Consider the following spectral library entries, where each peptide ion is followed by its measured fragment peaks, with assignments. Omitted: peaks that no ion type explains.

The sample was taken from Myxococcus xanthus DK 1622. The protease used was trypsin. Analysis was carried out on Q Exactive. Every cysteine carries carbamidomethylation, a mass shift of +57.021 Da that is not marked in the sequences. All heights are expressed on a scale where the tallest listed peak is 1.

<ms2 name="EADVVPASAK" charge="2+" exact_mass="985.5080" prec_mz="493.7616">
<mz_values>70.066 72.082 84.045 84.082 88.040 102.055 129.102 130.086 141.102 147.113 169.097 173.092 183.077 187.108 197.128 201.087 215.103 218.150 237.141 238.119 256.129 298.104 305.182 316.114 327.167 376.219 387.188 397.172 415.183 455.262 473.272 554.327 572.341 671.408 786.435</mz_values>
<intensity_values>0.14 0.77 0.08 0.13 0.15 0.15 0.19 0.03 0.03 0.08 0.08 0.27 0.20 0.17 0.02 0.08 0.08 0.04 0.03 0.03 0.08 0.18 0.17 0.08 0.07 0.05 0.02 0.18 0.02 0.08 1.00 0.03 0.37 0.06 0.11</intensity_values>
<assignment>"P immonium" "V immonium" "E-H2O immonium" "K-NH3 immonium" "D immonium" "a1" "y1-H2O" "y1-NH3" "internal-PA-CO" "y1" "internal-PA" "a2" "b2-H2O" "internal-DV-CO" "internal-VP" "b2" "internal-DV" "y2" "y5^2" "internal-PAS-H2O" "internal-PAS" "b3-H2O" "y3" "b3" "internal-PASA" "y4" "a4" "b4-H2O" "b4" "y5-H2O" "y5" "y6-H2O" "y6" "y7" "y8"</assignment>
</ms2>
P(correct): 99%

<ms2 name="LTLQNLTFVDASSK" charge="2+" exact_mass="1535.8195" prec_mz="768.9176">
<mz_values>120.081 129.103 130.086 147.113 187.144 197.128 215.139 228.135 234.145 242.151 243.109 249.123 310.212 321.177 343.196 356.192 392.214 456.279 489.228 507.239 553.299 596.304 606.309 753.379 836.411 854.424 967.517 1063.534 1081.554 1191.591 1192.580 1209.616 1322.701</mz_values>
<intensity_values>0.04 0.15 0.11 0.17 0.55 0.41 0.59 0.08 0.15 0.48 0.15 0.04 0.43 0.25 0.05 0.24 0.35 0.05 0.04 0.42 0.18 0.19 0.28 0.52 0.08 1.00 0.36 0.05 0.83 0.09 0.33 0.25 0.16</intensity_values>
<assignment>"F immonium" "y1-H2O" "y1-NH3" "y1" "a2" "b2-H2O" "b2" "internal-NL" "y2" "internal-LQ" "internal-QN" "internal-TF" "b3-H2O" "y3" "internal-TLQ" "internal-LQN" "y4" "b4" "y5-H2O" "y5" "b5-NH3" "y11-H2O^2" "y6" "y7" "y8-H2O" "y8" "y9" "y10-H2O" "y10" "y11-H2O" "y11-NH3" "y11" "y12"</assignment>
</ms2>
P(correct): 99%

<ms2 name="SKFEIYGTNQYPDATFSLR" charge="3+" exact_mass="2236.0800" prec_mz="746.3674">
<mz_values>175.119 185.092 213.087 216.134 277.119 284.124 345.195 363.202 375.235 390.202 401.178 436.181 444.734 453.738 492.245 522.304 535.269 577.336 584.786 605.330 623.353 694.389 768.389 809.415 825.411 888.460 889.449 906.468 926.459 1040.504 1069.533 1150.548 1151.545 1168.563</mz_values>
<intensity_values>0.06 0.03 0.07 0.07 0.05 0.03 0.02 0.02 0.03 0.03 0.03 0.02 0.02 0.16 0.05 0.07 0.02 0.02 0.03 0.07 0.07 0.26 0.07 0.14 0.02 0.03 0.03 1.00 0.04 0.03 0.10 0.02 0.03 0.09</intensity_values>
<assignment>"y1" "internal-PD-CO" "internal-PD" "b2" "internal-FE" "internal-PDA" "b3-H2O" "b3" "y3" "internal-FEI" "internal-GTNQ" "internal-YGTN" "y8-H2O^2" "y8^2" "b4" "y4" "y9^2" "a5" "b10^2" "b5" "y5" "y6" "b6" "y7" "b7" "y8-H2O" "y8-NH3" "y8" "b8" "b9" "y9" "b10-H2O" "b10-NH3" "b10"</assignment>
</ms2>
P(correct): 99%

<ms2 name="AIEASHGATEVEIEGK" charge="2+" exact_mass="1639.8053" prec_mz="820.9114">
<mz_values>129.102 130.086 147.113 157.134 185.128 186.124 201.088 204.134 215.139 225.098 243.132 314.171 315.166 333.176 359.157 385.208 446.261 472.242 484.228 557.287 575.303 581.307 585.292 591.288 598.283 609.303 628.809 664.325 666.317 674.370 719.845 728.850 737.361 785.400 803.413 811.901 838.408 904.461 949.434 967.447 975.496 1032.521 1066.513 1169.583 1177.547 1195.557 1256.613 1280.648 1308.640 1327.657 1437.686 1456.702 1494.719</mz_values>
<intensity_values>0.36 0.14 0.19 0.47 0.50 0.17 0.03 1.00 0.04 0.08 0.08 0.30 0.46 0.43 0.07 0.08 0.33 0.07 0.04 0.03 0.20 0.17 0.40 0.14 0.04 0.20 0.15 0.22 0.14 0.13 0.12 0.26 0.09 0.03 0.11 0.14 0.09 0.13 0.05 0.25 0.14 0.61 0.24 0.26 0.07 0.64 0.23 0.03 0.18 0.08 0.28 0.03 0.07</intensity_values>
<assignment>"y1-H2O" "y1-NH3" "y1" "a2" "b2" "y2-H2O" "internal-EA" "y2" "internal-IE-CO" "internal-SH" "internal-IE" "b3" "y3-H2O" "y3" "internal-GATE" "b4" "y4" "b5" "b10^2" "y5-H2O" "y5" "a6" "y11^2" "b6-H2O" "b12^2" "b6" "y12^2" "y13^2" "b7" "y6" "y14-H2O^2" "y14^2" "b8" "y15^2" "y7" "parent-H2O^2" "b9" "y8" "b10-H2O" "b10" "y9" "y10" "b11" "y11" "b12-H2O" "b12" "y12" "a13" "b13" "y13" "b14" "y14" "b15"</assignment>
</ms2>
P(correct): 99%